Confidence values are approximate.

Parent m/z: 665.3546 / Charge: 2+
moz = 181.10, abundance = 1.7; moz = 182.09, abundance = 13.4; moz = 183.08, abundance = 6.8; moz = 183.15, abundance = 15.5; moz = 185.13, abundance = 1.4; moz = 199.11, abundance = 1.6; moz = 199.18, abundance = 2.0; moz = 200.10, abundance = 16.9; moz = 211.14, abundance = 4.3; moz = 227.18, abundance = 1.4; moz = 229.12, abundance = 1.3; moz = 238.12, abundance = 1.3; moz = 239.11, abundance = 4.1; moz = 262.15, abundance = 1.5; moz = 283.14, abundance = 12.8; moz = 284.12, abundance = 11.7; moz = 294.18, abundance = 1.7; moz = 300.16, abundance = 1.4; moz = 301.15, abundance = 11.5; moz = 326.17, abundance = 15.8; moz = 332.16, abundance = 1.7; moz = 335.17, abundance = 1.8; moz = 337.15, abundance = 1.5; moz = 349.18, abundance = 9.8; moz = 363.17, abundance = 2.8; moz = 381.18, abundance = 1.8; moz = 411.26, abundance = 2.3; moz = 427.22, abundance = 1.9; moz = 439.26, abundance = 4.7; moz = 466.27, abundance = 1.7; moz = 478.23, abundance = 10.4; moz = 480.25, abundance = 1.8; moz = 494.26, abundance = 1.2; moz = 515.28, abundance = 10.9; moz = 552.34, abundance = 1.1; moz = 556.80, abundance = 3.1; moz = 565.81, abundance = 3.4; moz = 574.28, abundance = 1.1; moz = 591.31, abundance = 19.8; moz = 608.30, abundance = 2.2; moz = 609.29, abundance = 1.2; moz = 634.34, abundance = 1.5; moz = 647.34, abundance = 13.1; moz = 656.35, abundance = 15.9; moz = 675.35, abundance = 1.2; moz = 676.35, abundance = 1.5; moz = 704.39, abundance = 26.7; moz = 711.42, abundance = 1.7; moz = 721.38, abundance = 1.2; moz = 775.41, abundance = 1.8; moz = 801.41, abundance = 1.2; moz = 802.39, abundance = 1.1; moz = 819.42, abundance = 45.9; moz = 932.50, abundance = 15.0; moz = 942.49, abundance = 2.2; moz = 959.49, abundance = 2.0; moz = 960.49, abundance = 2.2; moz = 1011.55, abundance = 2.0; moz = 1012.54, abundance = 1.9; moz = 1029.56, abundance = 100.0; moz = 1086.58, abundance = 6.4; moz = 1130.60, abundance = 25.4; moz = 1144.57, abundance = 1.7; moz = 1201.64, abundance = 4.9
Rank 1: QATPIDIIESSR - 0.99
Calculated mass: 1328.6936 Da
Mass error: +0.8 ppm
Backbone bonds with an ion: 10 of 11
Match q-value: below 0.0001
Taxon: Chlorobaculum tepidum
Residues the ladder does not order: S11-R12
Assignments: y2 = 262.15, y3 = 349.18, y4 = 478.23, y5 = 591.31, y6 = 704.39, y7 = 819.42, y8 = 932.50, y9 = 1029.56, y9 2+ = 515.28, y10 = 1130.60, y10 2+ = 565.81, y11 = 1201.64, b2 = 200.10, b3 = 301.15, y3-NH3 = 332.16, y5-NH3 = 574.28, y7-H2O = 801.41, y7-NH3 = 802.39, y9-H2O = 1011.55, y9-NH3 = 1012.54, y10-H2O 2+ = 556.80, b2-H2O = 182.09, b2-NH3 = 183.08, b3-H2O = 283.14, b3-NH3 = 284.12, b4-NH3 = 381.18, b5-NH3 = 494.26, b6-H2O = 608.30, b6-NH3 = 609.29, b7-H2O = 721.38, parent-H2O 2+ = 656.35, int TP-H2O = 181.10, int PI-CO = 183.15, int TP = 199.11, int II-CO = 199.18, int PI = 211.14, int II = 227.18, int ID = 229.12, int PID = 326.17, int TPID = 427.22, int PIDI = 439.26, int PIDII = 552.34

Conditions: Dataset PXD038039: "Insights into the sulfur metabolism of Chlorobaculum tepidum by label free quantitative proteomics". The sample material stems from Chlorobaculum tepidum TLS. Conditions of this sample: material: whole cell lysate; time: 40 hours post incubation. Protease for the digest: trypsin. Fragmentation technique: HCD.